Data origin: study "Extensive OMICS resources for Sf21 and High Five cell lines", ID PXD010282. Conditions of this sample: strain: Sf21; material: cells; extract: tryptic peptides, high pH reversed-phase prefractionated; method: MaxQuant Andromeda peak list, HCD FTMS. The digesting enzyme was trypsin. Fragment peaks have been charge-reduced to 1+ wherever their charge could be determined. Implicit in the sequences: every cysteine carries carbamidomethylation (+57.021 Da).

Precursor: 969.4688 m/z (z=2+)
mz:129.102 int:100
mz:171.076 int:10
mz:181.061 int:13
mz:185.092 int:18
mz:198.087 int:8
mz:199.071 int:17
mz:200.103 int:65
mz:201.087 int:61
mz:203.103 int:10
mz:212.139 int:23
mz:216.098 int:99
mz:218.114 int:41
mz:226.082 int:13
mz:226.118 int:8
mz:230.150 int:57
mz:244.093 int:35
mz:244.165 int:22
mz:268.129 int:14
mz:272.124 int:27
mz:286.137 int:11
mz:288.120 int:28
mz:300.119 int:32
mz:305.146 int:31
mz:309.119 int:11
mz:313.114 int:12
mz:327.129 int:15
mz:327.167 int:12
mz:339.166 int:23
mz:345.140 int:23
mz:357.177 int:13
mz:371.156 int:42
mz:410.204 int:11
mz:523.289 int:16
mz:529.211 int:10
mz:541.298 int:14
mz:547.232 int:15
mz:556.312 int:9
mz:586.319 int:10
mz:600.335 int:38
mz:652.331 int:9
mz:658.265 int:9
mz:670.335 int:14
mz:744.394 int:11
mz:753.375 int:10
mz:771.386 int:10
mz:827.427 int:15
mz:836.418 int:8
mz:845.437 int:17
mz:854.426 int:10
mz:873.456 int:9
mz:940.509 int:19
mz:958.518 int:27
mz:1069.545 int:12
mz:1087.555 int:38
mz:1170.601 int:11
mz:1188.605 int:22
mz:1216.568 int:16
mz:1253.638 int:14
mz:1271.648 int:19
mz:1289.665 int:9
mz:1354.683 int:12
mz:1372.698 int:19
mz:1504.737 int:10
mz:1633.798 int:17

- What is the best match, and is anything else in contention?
  STTKPAGTTIETTTNESQA (confident, 99%)

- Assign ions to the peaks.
  218.11 y2+
305.15 y3+
586.32 b6+
744.39 b8+
845.44 b9+
958.52 b10+
1087.56 b11+
1188.61 b12+
1289.67 b13+
1504.74 b15+
1633.80 b16+
200.10 y2-H2O+
201.09 y2-NH3+
288.12 y3-NH3+
171.08 b2-H2O+
272.12 b3-H2O+
827.43 b9-H2O+
940.51 b10-H2O+
1069.55 b11-H2O+
1170.60 b12-H2O+
1271.65 b13-H2O+
1372.70 b14-H2O+
226.12 int PAG
327.13 int TNE-H2O
327.17 int PAGT
345.14 int TNE
541.30 int PAGTTI

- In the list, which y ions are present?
  y2 and y3.

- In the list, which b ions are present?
  b6, b8, b9, b10, b11, b12, b13, b15 and b16.

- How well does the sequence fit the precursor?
  Error +0.3 ppm vs. calculated m/z 969.4685.

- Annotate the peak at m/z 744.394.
  Peak m/z 744.394 -> b8+: the first 8 residues (STTKPAGT), charge 1+.